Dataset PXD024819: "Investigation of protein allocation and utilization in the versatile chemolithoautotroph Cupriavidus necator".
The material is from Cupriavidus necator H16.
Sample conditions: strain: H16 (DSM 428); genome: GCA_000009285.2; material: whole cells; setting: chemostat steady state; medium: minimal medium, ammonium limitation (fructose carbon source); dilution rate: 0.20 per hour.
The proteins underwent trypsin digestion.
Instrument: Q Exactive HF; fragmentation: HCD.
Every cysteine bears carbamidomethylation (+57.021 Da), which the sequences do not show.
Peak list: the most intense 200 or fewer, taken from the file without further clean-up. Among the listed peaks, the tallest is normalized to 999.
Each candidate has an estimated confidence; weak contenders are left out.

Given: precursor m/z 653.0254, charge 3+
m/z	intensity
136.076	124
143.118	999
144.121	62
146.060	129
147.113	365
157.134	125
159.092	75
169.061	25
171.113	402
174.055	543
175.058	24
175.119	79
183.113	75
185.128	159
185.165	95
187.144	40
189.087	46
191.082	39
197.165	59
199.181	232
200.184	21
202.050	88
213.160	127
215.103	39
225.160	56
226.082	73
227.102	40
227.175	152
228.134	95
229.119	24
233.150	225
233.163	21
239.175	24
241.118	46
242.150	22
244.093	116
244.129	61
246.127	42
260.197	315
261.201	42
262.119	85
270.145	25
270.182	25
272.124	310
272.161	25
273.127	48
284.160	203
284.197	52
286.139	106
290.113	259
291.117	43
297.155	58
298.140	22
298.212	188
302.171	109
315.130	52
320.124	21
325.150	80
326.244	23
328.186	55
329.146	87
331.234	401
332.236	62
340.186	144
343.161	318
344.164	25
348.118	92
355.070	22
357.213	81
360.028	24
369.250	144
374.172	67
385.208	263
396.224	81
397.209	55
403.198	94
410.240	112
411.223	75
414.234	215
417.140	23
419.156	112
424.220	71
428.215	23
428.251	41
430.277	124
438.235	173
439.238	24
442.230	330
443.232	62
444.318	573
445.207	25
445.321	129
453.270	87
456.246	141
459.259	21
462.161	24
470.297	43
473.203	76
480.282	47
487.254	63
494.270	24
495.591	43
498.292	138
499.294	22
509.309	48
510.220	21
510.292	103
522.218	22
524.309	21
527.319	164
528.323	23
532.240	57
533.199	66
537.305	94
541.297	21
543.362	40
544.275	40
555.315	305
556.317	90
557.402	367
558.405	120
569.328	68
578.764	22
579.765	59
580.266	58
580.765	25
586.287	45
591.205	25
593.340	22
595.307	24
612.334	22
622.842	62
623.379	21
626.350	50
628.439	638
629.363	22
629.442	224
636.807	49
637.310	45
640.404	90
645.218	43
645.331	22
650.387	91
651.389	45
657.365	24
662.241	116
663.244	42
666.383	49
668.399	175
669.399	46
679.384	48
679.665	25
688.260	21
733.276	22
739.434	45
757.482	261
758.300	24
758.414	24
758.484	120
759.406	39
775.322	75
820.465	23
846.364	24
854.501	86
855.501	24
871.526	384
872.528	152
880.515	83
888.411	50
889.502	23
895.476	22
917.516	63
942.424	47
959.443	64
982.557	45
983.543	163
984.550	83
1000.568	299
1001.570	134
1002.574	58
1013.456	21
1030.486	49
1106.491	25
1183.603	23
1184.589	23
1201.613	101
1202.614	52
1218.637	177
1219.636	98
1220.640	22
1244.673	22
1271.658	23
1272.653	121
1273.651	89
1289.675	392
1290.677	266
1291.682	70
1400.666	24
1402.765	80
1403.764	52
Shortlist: {"GLGDVLIAW(+31.99)ENEAILAIK": 0.90}
Mods: dioxidation on W9
Error: -1.2 ppm
Explained intensity: 69%
Cleavages seen: 16 of 17
Taxon: Cupriavidus necator
Precursor neutral mass: 1956.054 Da
Peak assignments:
* 143.118 = a2+
* 144.121 = a2+ isotope
* 147.113 = y1+
* 157.134 = IA-CO internal
* 159.092 = immonium W
* 171.113 = b2+
* 185.128 = IA internal
* 185.165 = VL-CO internal
* 199.181 = LI-CO internal
* 200.184 = LI-CO internal isotope
* 213.160 = VL internal
* 215.103 = DV internal
* 226.082 = EN-H2O internal
* 227.175 = LI internal
* 228.134 = b3+
* 244.093 = EN internal
* 260.197 = y2+
* 261.201 = y2+ isotope
* 262.119 = AW(+31.99)-CO internal
* 272.124 = GDV internal
* 273.127 = GDV internal isotope
* 286.139 = LGD internal
* 290.113 = AW(+31.99) internal
* 291.117 = AW(+31.99) internal isotope
* 298.212 = LIA internal
* 315.130 = NEA internal
* 320.124 = W(+31.99)E-CO internal
* 325.150 = b4-H2O+
* 326.244 = VLI internal
* 328.186 = DVL internal
* 331.234 = y3+
* 332.236 = y3+ isotope
* 343.161 = b4+
* 344.164 = b4+ isotope
* 348.118 = W(+31.99)E internal
* 369.250 = AILA internal
* 385.208 = LGDV internal
* 403.198 = IAW(+31.99) internal
* 414.234 = a5+
* 419.156 = AW(+31.99)E internal
* 424.220 = b5-H2O+
* 428.215 = NEAI internal
* 442.230 = b5+
* 443.232 = b5+ isotope
* 444.318 = y4+
* 445.321 = y4+ isotope
* 462.161 = W(+31.99)EN internal
* 527.319 = a6+
* 528.323 = a6+ isotope
* 532.240 = IAW(+31.99)E internal
* 533.199 = AW(+31.99)EN internal
* 537.305 = b6-H2O+
* 555.315 = b6+
* 556.317 = b6+ isotope
* 557.402 = y5+
* 558.405 = y5+ isotope
* 591.205 = W(+31.99)ENE internal
* 628.439 = y6+
* 629.442 = y6+ isotope
* 640.404 = a7+
* 650.387 = b7-H2O+
* 651.389 = b7-H2O+ isotope
* 668.399 = b7+
* 669.399 = b7+ isotope
* 739.434 = b8+
* 757.482 = y7+
* 758.484 = y7+ isotope
* 854.501 = y8-NH3+
* 855.501 = y8-NH3+ isotope
* 871.526 = y8+
* 872.528 = y8+ isotope
* 982.557 = y9-H2O+
* 983.543 = y9-NH3+
* 984.550 = y9-NH3+ isotope
* 1000.568 = y9+
* 1001.570 = y9+ isotope
* 1002.574 = y9+ 2nd isotope
* 1201.613 = y10-NH3+
* 1202.614 = y10-NH3+ isotope
* 1218.637 = y10+
* 1219.636 = y10+ isotope
* 1220.640 = y10+ 2nd isotope
* 1271.658 = y11-H2O+
* 1272.653 = y11-NH3+
* 1273.651 = y11-NH3+ isotope
* 1289.675 = y11+
* 1290.677 = y11+ isotope
* 1291.682 = y11+ 2nd isotope
* 1400.666 = b13+
* 1402.765 = y12+
* 1403.764 = y12+ isotope